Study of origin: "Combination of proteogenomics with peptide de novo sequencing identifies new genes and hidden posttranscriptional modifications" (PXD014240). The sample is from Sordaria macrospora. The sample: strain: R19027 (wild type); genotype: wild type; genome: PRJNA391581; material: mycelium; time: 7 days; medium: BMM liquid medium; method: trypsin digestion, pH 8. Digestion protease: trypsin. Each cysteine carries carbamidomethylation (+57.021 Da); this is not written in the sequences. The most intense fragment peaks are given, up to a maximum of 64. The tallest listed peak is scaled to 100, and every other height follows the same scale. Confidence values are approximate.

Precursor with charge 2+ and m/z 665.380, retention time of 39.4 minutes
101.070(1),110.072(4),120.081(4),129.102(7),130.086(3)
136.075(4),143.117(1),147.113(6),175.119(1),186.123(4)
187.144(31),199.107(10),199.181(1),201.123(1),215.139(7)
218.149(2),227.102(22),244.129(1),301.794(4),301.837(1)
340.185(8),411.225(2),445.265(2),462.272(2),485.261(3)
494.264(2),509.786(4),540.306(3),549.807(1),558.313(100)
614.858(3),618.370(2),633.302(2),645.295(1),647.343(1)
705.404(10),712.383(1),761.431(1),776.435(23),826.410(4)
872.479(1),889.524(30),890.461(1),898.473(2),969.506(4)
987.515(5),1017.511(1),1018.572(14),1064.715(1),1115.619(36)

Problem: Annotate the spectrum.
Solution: 147.113 [y1]; 218.149 [y2]; 462.272 [y4]; 618.370 [y5]; 705.404 [y6]; 776.435 [y7]; 889.524 [y8]; 445.265 [y8++]; 1018.572 [y9]; 509.786 [y9++]; 1115.619 [y10]; 558.313 [y10++]; 614.858 [y11++]; 215.139 [b2]; 712.383 [b7]; 129.102 [y1-H2O]; 130.086 [y1-NH3]; 201.123 [y2-NH3]; 187.144 [a2]; 199.107 [int(PE-CO)]; 227.102 [int(PE)]; 340.185 [int(LPE)]; 411.225 [int(PELA)]; 120.081 [immonium F]

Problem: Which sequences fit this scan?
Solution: TLPELASRPFAK
Confidence in the match: 99%

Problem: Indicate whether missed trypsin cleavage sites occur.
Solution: Count: 0.

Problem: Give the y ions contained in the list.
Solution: y1, y2, y4, y5, y6, y7, y8, y9, y10 and y11.

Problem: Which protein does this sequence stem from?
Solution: DNA-directed RNA polymerase III subunit (SMACR_09049, A0A8S8ZFB8), residues 134 to 145.